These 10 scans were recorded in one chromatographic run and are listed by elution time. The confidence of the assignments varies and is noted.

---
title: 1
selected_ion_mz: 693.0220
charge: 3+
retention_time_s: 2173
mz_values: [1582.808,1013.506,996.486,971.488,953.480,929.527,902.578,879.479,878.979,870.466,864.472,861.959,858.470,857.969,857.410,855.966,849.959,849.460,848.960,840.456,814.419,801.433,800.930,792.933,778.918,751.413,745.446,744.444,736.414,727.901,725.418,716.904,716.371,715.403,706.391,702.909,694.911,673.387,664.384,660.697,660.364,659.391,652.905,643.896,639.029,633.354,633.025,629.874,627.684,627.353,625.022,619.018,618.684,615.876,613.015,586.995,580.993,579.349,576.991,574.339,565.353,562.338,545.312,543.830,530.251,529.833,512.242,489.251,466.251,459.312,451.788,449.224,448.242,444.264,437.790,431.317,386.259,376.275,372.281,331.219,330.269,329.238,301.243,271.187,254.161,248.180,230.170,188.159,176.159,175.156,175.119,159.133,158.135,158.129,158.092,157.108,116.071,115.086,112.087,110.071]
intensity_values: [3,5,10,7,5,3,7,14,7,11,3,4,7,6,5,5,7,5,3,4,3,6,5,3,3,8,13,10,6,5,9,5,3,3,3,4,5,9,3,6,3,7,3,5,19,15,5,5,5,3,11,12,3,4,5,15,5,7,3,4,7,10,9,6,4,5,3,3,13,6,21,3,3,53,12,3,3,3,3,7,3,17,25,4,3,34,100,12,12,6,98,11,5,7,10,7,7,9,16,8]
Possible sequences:
#1 (tmt)-VDTK(tmt)PSATSSS(ph)M(ox)RR (prob. 60%)
#2 (tmt)-VDTK(tmt)PSATSS(ph)SM(ox)RR (prob. 20%)
#3 (tmt)-VDTK(tmt)PSATS(ph)SSM(ox)RR (prob. 20%)
The fragments leave the site open.
Protein: Solute carrier family 45 member 4 (SLC45A4, Q5BKX6)
Interpreted peaks for the first candidate: {"imm. R-NH3": 112.087, "y1-H2O+": 157.108, "y1-NH3+": 158.092, "y1+": 175.119, "cleaved tag": 230.170, "a1+": 301.243, "b1+": 329.238, "y2+": 331.219, "b2+": 444.264, "b4++": 451.788, "b6++": 543.830, "b3+": 545.312, "internal-DTK(tmt)": 574.339, "b7++": 579.349, "b8++": 629.874, "parent-H3PO4+++": 660.364, "parent-H3PO4+++ isotope": 660.697, "b9-H2O++": 664.384, "b9++": 673.387, "b10++": 716.904, "b11-H3PO4++": 751.413}

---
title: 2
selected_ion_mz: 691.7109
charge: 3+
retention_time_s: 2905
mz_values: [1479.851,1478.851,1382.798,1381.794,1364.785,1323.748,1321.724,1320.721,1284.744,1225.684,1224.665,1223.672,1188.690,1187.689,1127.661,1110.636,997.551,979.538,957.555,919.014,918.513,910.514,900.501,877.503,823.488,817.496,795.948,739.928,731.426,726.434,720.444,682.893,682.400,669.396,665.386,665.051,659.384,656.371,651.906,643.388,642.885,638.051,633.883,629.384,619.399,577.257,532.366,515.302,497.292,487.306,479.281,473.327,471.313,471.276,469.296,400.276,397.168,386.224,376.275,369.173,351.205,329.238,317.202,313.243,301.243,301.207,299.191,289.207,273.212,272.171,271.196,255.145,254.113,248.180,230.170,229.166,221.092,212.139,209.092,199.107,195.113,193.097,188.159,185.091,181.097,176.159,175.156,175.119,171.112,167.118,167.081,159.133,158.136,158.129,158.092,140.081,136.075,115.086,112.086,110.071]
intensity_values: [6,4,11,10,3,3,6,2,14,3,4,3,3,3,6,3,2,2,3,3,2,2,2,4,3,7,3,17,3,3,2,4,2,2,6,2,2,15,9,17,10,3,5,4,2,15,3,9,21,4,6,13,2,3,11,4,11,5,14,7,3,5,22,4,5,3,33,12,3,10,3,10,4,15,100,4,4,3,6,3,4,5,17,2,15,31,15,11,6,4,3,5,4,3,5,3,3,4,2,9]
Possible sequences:
#1 (tmt)-S(ph)PTPPPSSK(tmt)PSSIPR (prob. 90%)
#2 (tmt)-SPT(ph)PPPSSK(tmt)PSSIPR (prob. 10%)
The fragments leave the site open.
Precursor mass error: +1.7 ppm
Protein: Transcription factor SPT20 homolog (SUPT20H, Q8NEM7)
Interpreted peaks for the first candidate: {"imm. R-NH3": 112.086, "y1-NH3+": 158.092, "y1+": 175.119, "cleaved tag": 230.170, "y2-NH3+": 255.145, "y2+": 272.171, "a1+": 369.173, "b1+": 397.168, "b3-H3PO4+": 497.292, "b3-H2O+": 577.257, "internal-PSSK(tmt)": 629.384, "y6+": 656.371, "y11-H2O++": 682.400, "y11-NH3++": 682.893, "internal-PPSSK(tmt)": 726.434, "y12++": 739.928, "b12-H3PO4++": 795.948, "internal-PPPSSK(tmt)": 823.488, "y9+": 1187.689, "y9+ isotope": 1188.690, "y10+": 1284.744, "y11+": 1381.794, "y11+ isotope": 1382.798, "y12+": 1478.851, "y12+ isotope": 1479.851}

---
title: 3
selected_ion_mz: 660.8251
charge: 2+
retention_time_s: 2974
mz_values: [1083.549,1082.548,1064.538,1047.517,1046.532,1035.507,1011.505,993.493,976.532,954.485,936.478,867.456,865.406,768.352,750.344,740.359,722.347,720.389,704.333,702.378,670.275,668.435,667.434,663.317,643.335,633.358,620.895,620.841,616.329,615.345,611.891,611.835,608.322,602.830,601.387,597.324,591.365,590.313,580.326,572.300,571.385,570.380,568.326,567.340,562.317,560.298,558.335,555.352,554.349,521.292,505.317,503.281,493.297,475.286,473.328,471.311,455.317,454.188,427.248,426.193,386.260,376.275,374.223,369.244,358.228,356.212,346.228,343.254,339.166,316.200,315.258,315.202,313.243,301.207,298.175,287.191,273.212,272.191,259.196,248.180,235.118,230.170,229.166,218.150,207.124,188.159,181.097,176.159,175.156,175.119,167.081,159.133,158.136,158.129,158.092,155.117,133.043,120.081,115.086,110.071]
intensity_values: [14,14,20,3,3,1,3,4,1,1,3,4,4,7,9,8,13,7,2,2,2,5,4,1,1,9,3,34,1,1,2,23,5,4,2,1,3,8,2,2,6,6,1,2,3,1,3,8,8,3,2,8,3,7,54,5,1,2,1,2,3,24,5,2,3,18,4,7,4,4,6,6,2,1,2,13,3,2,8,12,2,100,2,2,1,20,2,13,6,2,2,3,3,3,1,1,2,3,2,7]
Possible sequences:
#1 (tmt)-GS(ph)FSC(cam)PK(tmt) (prob. 98%)
Precursor mass error: +0.4 ppm
Protein: KICSTOR complex protein SZT2 (SZT2, Q5T011)
Interpreted peaks: {"imm. F": 120.081, "imm. C(cam)": 133.043, "cleaved tag": 230.170, "a1+": 259.196, "b1+": 287.191, "b2-H3PO4+": 356.212, "y1+": 376.275, "a2+": 426.193, "b2+": 454.188, "y2-H2O+": 455.317, "y2+": 473.328, "b3-H3PO4+": 503.281, "b4-H3PO4+": 590.313, "parent-H3PO4++": 611.835, "y3-H2O+": 615.345, "y3-NH3+": 616.329, "y3+": 633.358, "b4-H2O+": 670.275, "y4-H2O+": 702.378, "y4+": 720.389, "b5-H3PO4+": 750.344, "y5+": 867.456, "y6-H3PO4+": 936.478}

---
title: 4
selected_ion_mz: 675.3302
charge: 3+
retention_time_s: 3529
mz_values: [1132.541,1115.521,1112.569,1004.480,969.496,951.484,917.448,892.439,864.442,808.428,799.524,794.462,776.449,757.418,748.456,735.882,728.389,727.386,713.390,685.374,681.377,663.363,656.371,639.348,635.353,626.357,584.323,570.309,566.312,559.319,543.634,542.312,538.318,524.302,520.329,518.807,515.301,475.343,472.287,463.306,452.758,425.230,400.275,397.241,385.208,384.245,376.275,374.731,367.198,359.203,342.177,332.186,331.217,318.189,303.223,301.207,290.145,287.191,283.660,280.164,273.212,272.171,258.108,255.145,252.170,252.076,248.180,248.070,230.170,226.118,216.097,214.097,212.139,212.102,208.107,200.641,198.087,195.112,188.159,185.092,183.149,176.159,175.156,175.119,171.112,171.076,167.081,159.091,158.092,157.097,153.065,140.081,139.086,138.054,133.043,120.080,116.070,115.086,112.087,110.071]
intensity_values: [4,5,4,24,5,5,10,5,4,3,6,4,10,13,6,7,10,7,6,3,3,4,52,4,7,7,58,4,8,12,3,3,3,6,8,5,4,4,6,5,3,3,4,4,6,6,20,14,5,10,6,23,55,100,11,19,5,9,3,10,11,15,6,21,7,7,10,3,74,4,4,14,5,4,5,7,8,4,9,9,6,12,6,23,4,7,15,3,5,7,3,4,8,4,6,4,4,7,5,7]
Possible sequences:
#1 (tmt)-TPSS(ph)PLQSC(cam)TPSLSPR (prob. 98%)
Precursor mass error: +1.9 ppm
Protein: Adrenocortical dysplasia protein homolog (ACD, Q96AP0)
Interpreted peaks: {"imm. R-NH3": 112.087, "imm. C(cam)": 133.043, "y1-NH3+": 158.092, "y1+": 175.119, "cleaved tag": 230.170, "y2-NH3+": 255.145, "y2+": 272.171, "y5++": 280.164, "a1+": 303.223, "b1+": 331.217, "y3-NH3+": 342.177, "y3+": 359.203, "internal-PSLS": 385.208, "a2+": 400.275, "y4+": 472.287, "b3+": 515.301, "y5+": 559.319, "b4-H3PO4+": 584.323, "y6-NH3+": 639.348, "y6+": 656.371, "b5-H3PO4+": 681.377, "y7+": 757.418, "b6-H3PO4+": 794.462, "a6+": 864.442, "b6+": 892.439, "y8+": 917.448, "y9+": 1004.480, "y10-NH3+": 1115.521, "y10+": 1132.541}

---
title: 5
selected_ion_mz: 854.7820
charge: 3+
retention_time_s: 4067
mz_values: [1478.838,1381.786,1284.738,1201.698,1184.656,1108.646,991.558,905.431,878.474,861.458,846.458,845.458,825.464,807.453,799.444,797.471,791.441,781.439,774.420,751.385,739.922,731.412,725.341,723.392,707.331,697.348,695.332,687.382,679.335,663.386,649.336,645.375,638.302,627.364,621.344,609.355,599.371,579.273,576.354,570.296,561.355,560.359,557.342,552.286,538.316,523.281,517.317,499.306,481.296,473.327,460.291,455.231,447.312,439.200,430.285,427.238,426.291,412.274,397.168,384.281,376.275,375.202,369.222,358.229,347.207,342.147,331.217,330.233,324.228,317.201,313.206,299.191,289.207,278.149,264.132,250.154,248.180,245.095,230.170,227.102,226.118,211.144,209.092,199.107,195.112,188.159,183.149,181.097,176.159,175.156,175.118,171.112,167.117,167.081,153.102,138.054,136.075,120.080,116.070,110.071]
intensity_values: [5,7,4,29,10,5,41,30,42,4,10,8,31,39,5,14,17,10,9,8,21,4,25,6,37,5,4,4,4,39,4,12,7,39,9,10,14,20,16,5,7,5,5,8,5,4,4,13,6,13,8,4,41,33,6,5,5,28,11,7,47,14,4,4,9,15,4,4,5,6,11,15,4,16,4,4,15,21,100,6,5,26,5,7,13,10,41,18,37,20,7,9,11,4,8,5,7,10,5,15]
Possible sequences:
#1 (tmt)-S(ph)LSQPTPPPM(ox)PILSQSEAK(tmt) (prob. 95%)
Precursor mass error: +0.9 ppm
Protein: Microtubule-actin cross-linking factor 1, isoforms 6/7 (MACF1, O94854)
Interpreted peaks: {"cleaved tag": 230.170, "internal-PIL": 324.228, "internal-PPM(ox)": 342.147, "y1+": 376.275, "b1+": 397.168, "b2-H3PO4+": 412.274, "y2-NH3+": 430.285, "internal-PPPM(ox)": 439.200, "y2+": 447.312, "internal-PM(ox)PI": 455.231, "b3-H3PO4+": 499.306, "internal-PPM(ox)PI": 552.286, "y3+": 576.354, "b3-H2O+": 579.273, "b4-H3PO4+": 627.364, "y4-H2O+": 645.375, "internal-PPPM(ox)PI": 649.336, "y4+": 663.386, "a4+": 697.348, "b4-H2O+": 707.331, "y11++": 723.392, "b4+": 725.341, "y5-NH3+": 774.420, "y5+": 791.441, "b6-H3PO4+": 825.464, "y6+": 878.474, "b6-H2O+": 905.431, "y7+": 991.558, "y9+": 1201.698, "y10-CH4SO+": 1284.738, "y11-CH4SO+": 1381.786, "y12-CH4SO+": 1478.838}

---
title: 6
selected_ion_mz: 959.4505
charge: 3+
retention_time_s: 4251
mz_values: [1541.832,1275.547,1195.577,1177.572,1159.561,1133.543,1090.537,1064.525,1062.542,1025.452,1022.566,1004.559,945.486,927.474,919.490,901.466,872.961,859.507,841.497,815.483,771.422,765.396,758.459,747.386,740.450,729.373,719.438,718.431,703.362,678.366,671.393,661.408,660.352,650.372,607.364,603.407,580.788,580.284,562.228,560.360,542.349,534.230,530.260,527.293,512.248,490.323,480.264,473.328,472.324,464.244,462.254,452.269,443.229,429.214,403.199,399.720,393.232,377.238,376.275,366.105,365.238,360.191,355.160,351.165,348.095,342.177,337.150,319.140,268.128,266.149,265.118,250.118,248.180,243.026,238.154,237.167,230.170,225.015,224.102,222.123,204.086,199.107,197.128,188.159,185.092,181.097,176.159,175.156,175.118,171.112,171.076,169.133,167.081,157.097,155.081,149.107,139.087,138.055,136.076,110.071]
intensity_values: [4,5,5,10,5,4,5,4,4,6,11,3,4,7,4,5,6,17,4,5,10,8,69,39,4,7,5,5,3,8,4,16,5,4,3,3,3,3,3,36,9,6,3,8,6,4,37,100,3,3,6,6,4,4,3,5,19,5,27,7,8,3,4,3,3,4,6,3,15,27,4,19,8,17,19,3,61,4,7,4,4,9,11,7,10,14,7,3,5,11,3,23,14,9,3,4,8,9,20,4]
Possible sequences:
#1 (tmt)-YSPTS(ph)PTYSPTS(ph)PVYTPTSPK(tmt) (prob. 45%)
#2 (tmt)-YSPTSPT(ph)YSPTS(ph)PVYTPTSPK(tmt) (prob. 20%)
#3 (tmt)-YSPTS(ph)PTYS(ph)PTSPVYTPTSPK(tmt) (prob. 10%)
#4 (tmt)-YSPTS(ph)PTYSPT(ph)SPVYTPTSPK(tmt) (prob. 5%)
The fragments leave the site open.
Interpreted peaks for the first candidate: {"imm. Y": 136.076, "internal-SP-CO": 157.097, "internal-SP-H2O": 167.081, "internal-PV-CO": 169.133, "internal-PT-CO": 171.112, "internal-PT-H2O": 181.097, "internal-SP": 185.092, "internal-PV": 197.128, "internal-PT": 199.107, "cleaved tag": 230.170, "y2++": 237.167, "internal-TY": 265.118, "internal-PTS(ph)-H2O": 348.095, "internal-PVY": 360.191, "a1+": 365.238, "internal-PTS(ph)": 366.105, "y1+": 376.275, "b1+": 393.232, "a2+": 452.269, "b2-H2O+": 462.254, "y2+": 473.328, "b2+": 480.264, "y3-H2O+": 542.349, "y3+": 560.360, "internal-PTS(ph)PV": 562.228, "a4+": 650.372, "b4-H2O+": 660.352, "y4+": 661.408, "b4+": 678.366, "y5-H2O+": 740.450, "b5-H3PO4+": 747.386, "y5+": 758.459, "y6-H2O+": 841.497, "y6+": 859.507, "b7-H3PO4+": 945.486, "y7-H2O+": 1004.559, "y7+": 1022.566, "b7-H2O+": 1025.452, "b9-H3PO4+": 1195.577, "b9-H2O+": 1275.547}

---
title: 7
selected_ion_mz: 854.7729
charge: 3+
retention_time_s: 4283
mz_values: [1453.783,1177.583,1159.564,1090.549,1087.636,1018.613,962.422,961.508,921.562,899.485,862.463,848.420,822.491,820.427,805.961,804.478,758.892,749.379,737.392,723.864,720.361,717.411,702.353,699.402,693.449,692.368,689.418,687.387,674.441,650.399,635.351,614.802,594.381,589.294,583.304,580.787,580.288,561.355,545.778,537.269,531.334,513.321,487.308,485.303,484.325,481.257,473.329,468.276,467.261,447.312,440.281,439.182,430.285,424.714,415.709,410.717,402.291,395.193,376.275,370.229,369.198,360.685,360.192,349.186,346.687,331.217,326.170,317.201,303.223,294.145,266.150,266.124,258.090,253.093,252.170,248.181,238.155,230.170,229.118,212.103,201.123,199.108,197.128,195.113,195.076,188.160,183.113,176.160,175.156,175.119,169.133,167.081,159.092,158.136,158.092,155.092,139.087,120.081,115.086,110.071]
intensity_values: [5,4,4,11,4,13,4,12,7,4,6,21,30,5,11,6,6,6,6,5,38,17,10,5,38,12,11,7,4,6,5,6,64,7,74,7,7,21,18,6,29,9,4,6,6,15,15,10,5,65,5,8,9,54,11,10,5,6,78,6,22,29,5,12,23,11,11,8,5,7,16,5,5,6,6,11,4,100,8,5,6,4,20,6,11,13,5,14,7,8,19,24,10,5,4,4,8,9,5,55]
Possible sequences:
#1 (tmt)-THDHQLESSLS(ph)PVEVFAK(tmt) (prob. 85%)
#2 (tmt)-THDHQLESS(ph)LSPVEVFAK(tmt) (prob. 5%)
The fragments leave the site open.
Precursor mass error: +1.4 ppm
Protein: Kinetochore-associated protein DSN1 homolog (DSN1, Q9H410)
Interpreted peaks for the first candidate: {"imm. H": 110.071, "imm. F": 120.081, "internal-PV-CO": 169.133, "internal-SL-H2O": 183.113, "internal-PV": 197.128, "internal-SL": 201.123, "internal-VE": 229.118, "cleaved tag": 230.170, "internal-HD": 253.093, "internal-HQ": 266.124, "a1+": 303.223, "internal-PVE": 326.170, "b1+": 331.217, "b4++": 360.685, "y1+": 376.275, "b5-H2O++": 415.709, "b5++": 424.714, "y2-NH3+": 430.285, "a2+": 440.281, "y2+": 447.312, "b2+": 468.276, "b6++": 481.257, "b7-NH3++": 537.269, "b7++": 545.778, "b8-H2O++": 580.288, "b8-H2O++ isotope": 580.787, "b3+": 583.304, "b8++": 589.294, "y3+": 594.381, "a4+": 692.368, "y4+": 693.449, "b4-H2O+": 702.353, "b4+": 720.361, "b11-H3PO4++": 723.864, "y5-H2O+": 804.478, "a5+": 820.427, "y5+": 822.491, "b5+": 848.420, "y6+": 921.562, "b6+": 961.508, "y7+": 1018.613, "y8-H3PO4+": 1087.636, "b7+": 1090.549, "b8-H2O+": 1159.564, "b8+": 1177.583}

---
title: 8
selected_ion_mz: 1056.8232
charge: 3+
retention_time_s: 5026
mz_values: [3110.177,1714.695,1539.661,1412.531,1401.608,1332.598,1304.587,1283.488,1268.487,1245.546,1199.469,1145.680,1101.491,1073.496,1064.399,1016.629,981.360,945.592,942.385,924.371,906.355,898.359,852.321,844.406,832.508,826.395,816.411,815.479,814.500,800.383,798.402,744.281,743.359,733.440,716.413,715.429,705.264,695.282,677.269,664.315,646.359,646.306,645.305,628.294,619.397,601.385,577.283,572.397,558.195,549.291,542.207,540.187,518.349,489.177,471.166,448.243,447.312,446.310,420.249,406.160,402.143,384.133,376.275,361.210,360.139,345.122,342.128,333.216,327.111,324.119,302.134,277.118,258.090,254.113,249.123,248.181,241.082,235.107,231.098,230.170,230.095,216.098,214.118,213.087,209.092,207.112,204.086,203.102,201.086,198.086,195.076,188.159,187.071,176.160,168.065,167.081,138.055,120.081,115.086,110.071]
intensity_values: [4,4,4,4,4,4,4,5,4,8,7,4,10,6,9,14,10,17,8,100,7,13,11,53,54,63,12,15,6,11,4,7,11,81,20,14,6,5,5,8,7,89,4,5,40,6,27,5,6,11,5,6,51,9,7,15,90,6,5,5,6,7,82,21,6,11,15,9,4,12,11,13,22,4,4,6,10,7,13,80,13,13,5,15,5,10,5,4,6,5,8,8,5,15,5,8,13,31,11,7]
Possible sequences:
#1 (tmt)-MSES(ph)PTPC(cam)SGSSFEETEALVNTAAK(tmt) (prob. 95%)
Precursor mass error: +1.0 ppm
Protein: Transforming acidic coiled-coil-containing protein 2 (TACC2, O95359)
Interpreted peaks: {"imm. F": 120.081, "internal-NT-H2O": 198.086, "internal-EA": 201.086, "internal-ET-CO": 203.102, "internal-SF-CO": 207.112, "internal-ET-H2O": 213.087, "internal-VN": 214.118, "internal-NT": 216.098, "internal-PC(cam)-CO": 230.095, "cleaved tag": 230.170, "internal-ET": 231.098, "internal-SF": 235.107, "internal-FE-CO": 249.123, "internal-PC(cam)": 258.090, "internal-FE": 277.118, "internal-TEA": 302.134, "internal-PC(cam)S-H2O": 327.111, "a1+": 333.216, "internal-EET-H2O": 342.128, "internal-PC(cam)S": 345.122, "internal-EET": 360.139, "b1+": 361.210, "y1+": 376.275, "internal-PC(cam)SG": 402.143, "internal-FEE": 406.160, "a2+": 420.249, "y2+": 447.312, "b2+": 448.243, "internal-PC(cam)SGS": 489.177, "y3+": 518.349, "a3+": 549.291, "b3+": 577.283, "y4-H2O+": 601.385, "y4+": 619.397, "b4-H3PO4+": 646.306, "y5-H2O+": 715.429, "y5-NH3+": 716.413, "y5+": 733.440, "b5-H3PO4+": 743.359, "b4+": 744.281, "y6-H2O+": 814.500, "y6-NH3+": 815.479, "y6+": 832.508, "b6-H3PO4+": 844.406, "b6-H2O+": 924.371, "b6+": 942.385, "y7+": 945.592, "y8+": 1016.629, "b8-H3PO4+": 1101.491, "y9+": 1145.680, "b8+": 1199.469, "b10-H3PO4+": 1245.546, "b9-H2O+": 1268.487, "b11-H2O+": 1412.531}

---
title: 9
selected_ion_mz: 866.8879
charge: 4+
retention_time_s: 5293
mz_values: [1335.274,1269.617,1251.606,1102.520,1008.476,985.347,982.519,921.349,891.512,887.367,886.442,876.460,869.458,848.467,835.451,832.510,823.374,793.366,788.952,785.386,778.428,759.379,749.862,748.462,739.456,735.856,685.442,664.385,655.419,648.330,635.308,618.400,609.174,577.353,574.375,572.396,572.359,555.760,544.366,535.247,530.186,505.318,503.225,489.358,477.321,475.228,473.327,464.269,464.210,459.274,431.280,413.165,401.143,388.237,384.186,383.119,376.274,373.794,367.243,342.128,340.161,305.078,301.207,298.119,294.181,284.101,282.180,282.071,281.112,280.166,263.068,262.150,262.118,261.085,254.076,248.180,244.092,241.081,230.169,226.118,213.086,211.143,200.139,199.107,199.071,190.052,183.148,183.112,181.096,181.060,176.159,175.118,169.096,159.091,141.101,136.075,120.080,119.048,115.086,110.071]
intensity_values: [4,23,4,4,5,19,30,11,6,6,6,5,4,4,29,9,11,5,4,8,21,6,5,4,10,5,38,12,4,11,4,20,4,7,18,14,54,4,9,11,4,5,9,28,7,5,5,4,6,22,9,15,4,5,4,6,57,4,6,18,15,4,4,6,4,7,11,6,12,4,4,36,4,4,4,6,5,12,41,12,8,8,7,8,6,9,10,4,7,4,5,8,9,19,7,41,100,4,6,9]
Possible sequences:
#1 (tmt)-ASALLFS(ph)S(ph)DEEDQWNIPASQTHLASDSR (prob. 99%)
Precursor mass error: +1.5 ppm
Interpreted peaks: {"imm. H": 110.071, "imm. F": 120.080, "imm. W": 159.091, "y1+": 175.118, "cleaved tag": 230.169, "y2+": 262.150, "internal-IPA": 282.180, "b1+": 301.207, "internal-PASQ": 384.186, "b2+": 388.237, "a3+": 431.280, "b3+": 459.274, "y4+": 464.210, "y5+": 535.247, "a4+": 544.366, "b4+": 572.359, "y12++": 635.308, "y6+": 648.330, "b5+": 685.442, "y7+": 785.386, "b6+": 832.510, "y8+": 886.442, "y12-H2O+": 1251.606, "y12+": 1269.617}

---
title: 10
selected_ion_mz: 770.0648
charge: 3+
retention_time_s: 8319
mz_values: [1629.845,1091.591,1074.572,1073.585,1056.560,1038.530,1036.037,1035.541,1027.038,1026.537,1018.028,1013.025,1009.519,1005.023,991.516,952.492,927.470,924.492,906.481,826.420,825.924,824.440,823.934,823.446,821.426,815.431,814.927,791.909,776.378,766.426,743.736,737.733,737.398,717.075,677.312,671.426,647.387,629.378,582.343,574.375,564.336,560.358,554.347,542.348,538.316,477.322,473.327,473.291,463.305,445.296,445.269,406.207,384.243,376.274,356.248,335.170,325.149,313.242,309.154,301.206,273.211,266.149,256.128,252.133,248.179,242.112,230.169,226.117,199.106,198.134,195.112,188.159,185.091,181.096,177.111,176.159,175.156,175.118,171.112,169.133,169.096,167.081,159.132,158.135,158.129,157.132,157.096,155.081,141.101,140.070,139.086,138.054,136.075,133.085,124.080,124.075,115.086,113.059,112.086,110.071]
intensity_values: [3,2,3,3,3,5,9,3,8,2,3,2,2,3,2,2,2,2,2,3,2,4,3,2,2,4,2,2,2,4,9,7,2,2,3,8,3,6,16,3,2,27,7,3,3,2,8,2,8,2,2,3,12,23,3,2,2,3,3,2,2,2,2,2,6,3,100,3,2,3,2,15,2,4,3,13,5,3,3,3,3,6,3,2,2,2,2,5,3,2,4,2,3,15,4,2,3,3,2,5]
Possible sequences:
#1 (tmt)-PGPTPSGTNVGSSGRS(ph)PSK(tmt) (prob. 45%)
#2 (tmt)-PGPTPSGTNVGS(ph)SGRSPSK(tmt) (prob. 25%)
#3 (tmt)-PGPTPSGTNVGSS(ph)GRSPSK(tmt) (prob. 25%)
The fragments leave the site open.
Protein: Protein transport protein Sec61 subunit beta (SEC61B, P60468)
Interpreted peaks for the first candidate: {"imm. R-NH3": 112.086, "cleaved tag": 230.169, "internal-PSG": 242.112, "internal-GPT": 256.128, "a2+": 356.248, "y1+": 376.274, "b2+": 384.243, "y2-H2O+": 445.296, "y2+": 463.305, "y3-H2O+": 542.348, "a4+": 554.347, "y3+": 560.358, "b4-H2O+": 564.336, "b4+": 582.343, "y4-H3PO4+": 629.378, "parent-H3PO4+++": 737.398, "b6+": 766.426, "y15-H3PO4++": 814.927, "b7+": 823.446, "b16-H3PO4++": 825.924, "b16-H3PO4++ isotope": 826.420, "b8-H2O+": 906.481, "b8+": 924.492, "b9+": 1038.530, "y9-H3PO4+": 1073.585}

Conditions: The sample analysed here came from Homo sapiens. Recorded for this sample: strain: KKU-100; material: biliary tract cancer cells; extract: IMAC phosphopeptide enrichment. Proteins were subjected to digestion with trypsin. MS used: Q Exactive.